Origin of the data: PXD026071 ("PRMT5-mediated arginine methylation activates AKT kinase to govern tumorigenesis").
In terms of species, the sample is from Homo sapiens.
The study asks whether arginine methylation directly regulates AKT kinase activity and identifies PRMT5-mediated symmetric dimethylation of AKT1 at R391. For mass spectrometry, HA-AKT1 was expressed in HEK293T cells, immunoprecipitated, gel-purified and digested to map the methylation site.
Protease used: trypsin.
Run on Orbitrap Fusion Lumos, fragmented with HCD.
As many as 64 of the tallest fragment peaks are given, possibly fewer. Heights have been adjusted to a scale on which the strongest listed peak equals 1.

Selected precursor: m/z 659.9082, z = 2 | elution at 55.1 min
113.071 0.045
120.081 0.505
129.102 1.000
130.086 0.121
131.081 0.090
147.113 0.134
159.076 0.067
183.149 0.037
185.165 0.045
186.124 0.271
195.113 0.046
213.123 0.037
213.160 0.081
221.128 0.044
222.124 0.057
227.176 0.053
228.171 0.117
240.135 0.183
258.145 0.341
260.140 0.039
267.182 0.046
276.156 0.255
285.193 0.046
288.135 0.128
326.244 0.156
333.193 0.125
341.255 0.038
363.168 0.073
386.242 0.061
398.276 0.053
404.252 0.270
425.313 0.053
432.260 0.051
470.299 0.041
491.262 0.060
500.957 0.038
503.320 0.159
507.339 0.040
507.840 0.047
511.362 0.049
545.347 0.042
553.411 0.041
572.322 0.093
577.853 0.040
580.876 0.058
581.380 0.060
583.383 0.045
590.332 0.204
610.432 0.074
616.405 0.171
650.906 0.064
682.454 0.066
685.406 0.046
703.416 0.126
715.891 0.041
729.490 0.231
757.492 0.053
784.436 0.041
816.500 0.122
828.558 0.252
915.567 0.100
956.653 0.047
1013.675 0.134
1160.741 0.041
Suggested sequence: GTFGKVILVKEK (0.99)
Precursor error: -0.1 ppm
Bond coverage: 10 of 11
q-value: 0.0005
Taxon: Homo sapiens
Measured neutral mass: 1317.802 Da
Residues whose order the peaks leave open: G1-T2
Assigned peaks:
* 129.102 = y(1)-H2O
* 120.081 = immonium F
* 258.145 = y(2)-H2O
* 186.124 = GK internal
* 404.252 = y(3)
* 276.156 = y(2)
* 828.558 = y(7)
* 729.490 = y(6)
* 590.332 = b(6)
* 616.405 = y(5)
* 503.320 = y(4)
* 326.244 = VIL internal
* 1013.675 = y(9)
* 147.113 = y(1)
* 288.135 = b(3)-H2O
* 703.416 = b(7)
* 333.193 = FGK internal
* 816.500 = b(8)
* 130.086 = y(1)-NH3
* 228.171 = KV internal
* 915.567 = b(9)
* 572.322 = b(6)-H2O
* 131.081 = a(2)
* 213.160 = VI internal
* 363.168 = b(4)
* 159.076 = b(2)
* 650.906 = precursor-H2O++
* 386.242 = y(3)-H2O
* 491.262 = b(5)
* 581.380 = y(10)++ isotope
* 580.876 = y(10)++
* 425.313 = VILV internal
* 398.276 = GKVI internal
* 227.176 = IL internal
* 432.260 = FGKV internal
* 956.653 = y(8)
* 507.840 = y(9)++ isotope
* 685.406 = b(7)-H2O
* 285.193 = GKV internal
* 185.165 = VI-CO internal
* 470.299 = LVKE internal
* 1160.741 = y(10)
* 507.339 = y(9)++
* 577.853 = b(11)-H2O++
* 341.255 = KVI internal